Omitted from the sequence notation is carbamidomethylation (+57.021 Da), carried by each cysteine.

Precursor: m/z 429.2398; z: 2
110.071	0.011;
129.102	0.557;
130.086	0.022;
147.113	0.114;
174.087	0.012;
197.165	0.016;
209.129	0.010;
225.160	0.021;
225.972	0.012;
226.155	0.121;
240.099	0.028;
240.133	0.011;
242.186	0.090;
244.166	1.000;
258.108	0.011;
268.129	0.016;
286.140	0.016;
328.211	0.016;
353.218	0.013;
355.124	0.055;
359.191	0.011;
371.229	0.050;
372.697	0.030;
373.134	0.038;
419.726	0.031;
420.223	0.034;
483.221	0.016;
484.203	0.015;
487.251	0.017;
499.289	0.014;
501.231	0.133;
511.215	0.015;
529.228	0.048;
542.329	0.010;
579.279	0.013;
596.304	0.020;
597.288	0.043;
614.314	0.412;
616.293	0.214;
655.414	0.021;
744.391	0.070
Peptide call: LKEQDPK, 99%
Mods: none | Formula: C37H64N10O13 | Theoretical neutral mass: 856.4654 Da | Precursor error: -0.4 ppm | Matched intensity: 91% | Backbone bonds with an ion: 6 of 6 | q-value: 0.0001 | From protein: Transmembrane protein 205 (tmem205, A0A2U9CQM2) | Position in protein: 142-148 | Residues the ladder does not order: none
Annotated peaks:
y1 147.113
y2 244.166
y3 359.191
y4 487.251
y5 616.293
y6 744.391
y6++ 372.697
b2 242.186
b3 371.229
b4 499.289
b5 614.314
y1-H2O 129.102
y1-NH3 130.086
y2-H2O 226.155
b2-NH3 225.160
b3-H2O 353.218
b5-H2O 596.304
b5-NH3 597.288
int(EQ-H2O) 240.099
int(EQ) 258.108
int(EQD-H2O) 355.124
int(EQD) 373.134
int(KEQD) 501.231

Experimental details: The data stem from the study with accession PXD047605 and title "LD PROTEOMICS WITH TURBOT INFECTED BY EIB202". Organism(s): Scophthalmus maximus. Sample conditions: material: liver lipid droplets; time: 48 hours post-injection; treatment: PBS injection (control). Proteins were digested with trypsin. Instrument: Q Exactive HF (fragmentation by HCD).